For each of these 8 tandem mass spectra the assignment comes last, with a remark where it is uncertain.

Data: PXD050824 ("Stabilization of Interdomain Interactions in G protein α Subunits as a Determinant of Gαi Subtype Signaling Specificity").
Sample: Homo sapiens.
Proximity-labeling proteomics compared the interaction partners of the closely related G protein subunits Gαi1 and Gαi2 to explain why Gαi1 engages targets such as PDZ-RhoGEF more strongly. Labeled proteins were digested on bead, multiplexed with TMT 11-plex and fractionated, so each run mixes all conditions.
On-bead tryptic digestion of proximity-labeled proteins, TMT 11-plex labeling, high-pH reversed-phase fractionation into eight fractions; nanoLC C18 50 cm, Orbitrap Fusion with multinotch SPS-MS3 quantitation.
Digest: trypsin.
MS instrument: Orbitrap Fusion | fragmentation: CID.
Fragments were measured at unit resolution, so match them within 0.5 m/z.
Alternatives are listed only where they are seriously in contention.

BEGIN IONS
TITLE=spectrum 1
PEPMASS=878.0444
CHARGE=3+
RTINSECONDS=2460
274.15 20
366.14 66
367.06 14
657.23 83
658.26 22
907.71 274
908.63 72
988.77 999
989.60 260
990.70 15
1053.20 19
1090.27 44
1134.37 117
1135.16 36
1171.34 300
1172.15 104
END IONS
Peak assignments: no ion series assigned
Putative IDs: unknown

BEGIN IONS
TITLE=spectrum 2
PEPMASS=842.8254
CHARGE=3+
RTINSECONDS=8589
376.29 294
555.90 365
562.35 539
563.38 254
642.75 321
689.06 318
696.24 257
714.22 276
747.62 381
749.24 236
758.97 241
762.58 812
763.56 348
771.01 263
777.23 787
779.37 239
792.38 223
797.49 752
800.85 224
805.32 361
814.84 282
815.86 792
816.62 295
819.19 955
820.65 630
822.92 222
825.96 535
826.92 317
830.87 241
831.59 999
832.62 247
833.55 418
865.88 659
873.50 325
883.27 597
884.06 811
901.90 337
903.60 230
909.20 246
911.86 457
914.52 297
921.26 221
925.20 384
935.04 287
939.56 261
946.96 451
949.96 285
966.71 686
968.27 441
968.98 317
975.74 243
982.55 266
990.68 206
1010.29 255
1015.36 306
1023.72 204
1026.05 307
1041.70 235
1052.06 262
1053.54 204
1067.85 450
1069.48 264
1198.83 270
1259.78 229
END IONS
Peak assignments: no ion series assigned
Putative IDs: unidentified

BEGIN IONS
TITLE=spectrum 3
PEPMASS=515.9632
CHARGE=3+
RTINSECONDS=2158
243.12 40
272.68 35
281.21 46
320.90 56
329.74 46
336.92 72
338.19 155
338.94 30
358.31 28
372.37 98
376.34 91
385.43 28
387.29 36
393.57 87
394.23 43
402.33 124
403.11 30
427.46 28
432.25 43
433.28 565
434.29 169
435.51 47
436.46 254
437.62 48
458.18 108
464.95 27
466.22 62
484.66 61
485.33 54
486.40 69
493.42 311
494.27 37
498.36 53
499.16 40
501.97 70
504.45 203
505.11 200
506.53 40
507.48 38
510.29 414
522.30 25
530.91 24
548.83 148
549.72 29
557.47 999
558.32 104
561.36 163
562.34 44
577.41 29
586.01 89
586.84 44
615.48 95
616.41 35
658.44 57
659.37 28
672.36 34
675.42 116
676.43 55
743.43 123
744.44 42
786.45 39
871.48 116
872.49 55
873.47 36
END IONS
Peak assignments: no ion series assigned
Putative IDs: unknown

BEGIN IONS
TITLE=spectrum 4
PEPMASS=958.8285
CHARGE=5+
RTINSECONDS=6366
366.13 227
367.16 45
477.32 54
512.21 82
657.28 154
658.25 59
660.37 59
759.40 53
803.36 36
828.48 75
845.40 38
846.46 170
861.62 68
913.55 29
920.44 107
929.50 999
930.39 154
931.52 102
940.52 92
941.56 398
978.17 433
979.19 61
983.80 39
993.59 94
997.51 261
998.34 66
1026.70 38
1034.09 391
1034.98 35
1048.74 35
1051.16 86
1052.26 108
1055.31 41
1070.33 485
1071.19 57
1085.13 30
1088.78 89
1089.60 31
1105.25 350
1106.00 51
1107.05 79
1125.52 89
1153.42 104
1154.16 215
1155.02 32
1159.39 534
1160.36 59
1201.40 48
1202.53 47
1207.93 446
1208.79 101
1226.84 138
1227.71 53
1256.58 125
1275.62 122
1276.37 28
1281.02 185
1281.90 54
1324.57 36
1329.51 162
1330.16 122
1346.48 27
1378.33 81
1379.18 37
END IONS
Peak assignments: no ion series assigned
Putative IDs: no confident match

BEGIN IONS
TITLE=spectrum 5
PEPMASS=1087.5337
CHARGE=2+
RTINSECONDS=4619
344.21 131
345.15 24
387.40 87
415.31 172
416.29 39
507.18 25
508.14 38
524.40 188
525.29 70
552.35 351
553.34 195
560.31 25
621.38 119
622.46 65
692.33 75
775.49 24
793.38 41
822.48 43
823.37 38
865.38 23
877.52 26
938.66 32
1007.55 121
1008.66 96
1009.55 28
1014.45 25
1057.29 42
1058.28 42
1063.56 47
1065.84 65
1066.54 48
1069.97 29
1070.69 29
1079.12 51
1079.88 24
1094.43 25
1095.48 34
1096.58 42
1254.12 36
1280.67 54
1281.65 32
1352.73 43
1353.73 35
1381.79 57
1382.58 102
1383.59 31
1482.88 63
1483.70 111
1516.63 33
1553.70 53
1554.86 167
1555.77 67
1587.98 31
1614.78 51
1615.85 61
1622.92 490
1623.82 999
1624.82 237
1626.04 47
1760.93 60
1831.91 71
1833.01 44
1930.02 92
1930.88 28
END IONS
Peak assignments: no ion series assigned
Putative IDs: none found

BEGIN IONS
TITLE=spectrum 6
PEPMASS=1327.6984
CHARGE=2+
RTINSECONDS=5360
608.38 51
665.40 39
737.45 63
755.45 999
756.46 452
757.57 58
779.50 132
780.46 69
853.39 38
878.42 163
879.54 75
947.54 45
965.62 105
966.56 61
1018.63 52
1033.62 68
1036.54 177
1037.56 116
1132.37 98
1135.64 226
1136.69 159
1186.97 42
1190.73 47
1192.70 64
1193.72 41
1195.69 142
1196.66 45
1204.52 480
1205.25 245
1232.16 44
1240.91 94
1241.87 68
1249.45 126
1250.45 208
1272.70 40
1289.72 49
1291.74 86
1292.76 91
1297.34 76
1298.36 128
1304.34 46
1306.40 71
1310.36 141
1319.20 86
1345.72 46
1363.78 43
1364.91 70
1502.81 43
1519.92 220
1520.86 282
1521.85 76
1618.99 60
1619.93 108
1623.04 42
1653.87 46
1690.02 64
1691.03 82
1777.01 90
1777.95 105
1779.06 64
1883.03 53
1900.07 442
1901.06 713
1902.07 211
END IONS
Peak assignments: no ion series assigned
Putative IDs: unassigned

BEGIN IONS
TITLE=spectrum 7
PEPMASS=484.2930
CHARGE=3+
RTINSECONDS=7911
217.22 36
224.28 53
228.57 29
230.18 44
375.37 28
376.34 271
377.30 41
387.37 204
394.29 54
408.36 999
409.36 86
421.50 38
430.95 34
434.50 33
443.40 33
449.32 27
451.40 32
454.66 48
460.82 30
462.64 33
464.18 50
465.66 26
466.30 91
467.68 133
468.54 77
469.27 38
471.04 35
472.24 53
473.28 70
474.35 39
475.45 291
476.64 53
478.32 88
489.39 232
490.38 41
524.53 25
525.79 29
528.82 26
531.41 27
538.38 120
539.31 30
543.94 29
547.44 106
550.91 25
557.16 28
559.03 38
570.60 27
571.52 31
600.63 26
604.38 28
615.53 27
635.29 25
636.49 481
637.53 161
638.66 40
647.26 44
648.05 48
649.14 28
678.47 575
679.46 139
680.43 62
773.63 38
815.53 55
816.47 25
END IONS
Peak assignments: 376.34 (y1); 377.30 (y1 13C); 387.37 (y4++); 408.36 (b5++); 478.32 (precursor-H2O+++); 489.39 (y2); 490.38 (y2 13C); 538.38 (b7++); 547.44 (b3); 636.49 (y3); 637.53 (y3 13C); 678.47 (b4); 679.46 (b4 13C); 773.63 (y4); 815.53 (b5); 816.47 (b5 13C)
Putative IDs:
- [TMT6plex]-GFLMHFLK[TMT6plex], probability 95%

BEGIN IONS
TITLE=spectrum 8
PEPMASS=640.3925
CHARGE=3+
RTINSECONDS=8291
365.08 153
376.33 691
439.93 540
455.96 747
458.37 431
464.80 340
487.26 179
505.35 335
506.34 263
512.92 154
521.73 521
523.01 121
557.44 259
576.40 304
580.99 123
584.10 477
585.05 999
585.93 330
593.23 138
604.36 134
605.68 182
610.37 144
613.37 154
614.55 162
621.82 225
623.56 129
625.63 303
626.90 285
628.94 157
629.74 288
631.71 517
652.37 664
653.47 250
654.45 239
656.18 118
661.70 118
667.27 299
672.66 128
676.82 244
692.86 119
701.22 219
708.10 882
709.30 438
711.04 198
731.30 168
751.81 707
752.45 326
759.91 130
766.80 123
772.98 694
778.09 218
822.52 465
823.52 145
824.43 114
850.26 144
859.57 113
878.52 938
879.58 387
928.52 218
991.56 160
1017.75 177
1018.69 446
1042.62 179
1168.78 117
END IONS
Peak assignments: 376.33 (y1); 439.93 (y6++); 521.73 (b5++); 576.40 (y3); 628.94 (b7++); 672.66 (b8++); 878.52 (y6); 879.58 (y6 13C)
Putative IDs:
- [TMT6plex]-K[TMT6plex]PNRSQSSSLK[TMT6plex], probability 25%
- [TMT6plex]-PEDK[TMT6plex]K[TMT6plex]EEK[TMT6plex], probability 10%
- anything else, probability 65%
The evidence is split between these peptides.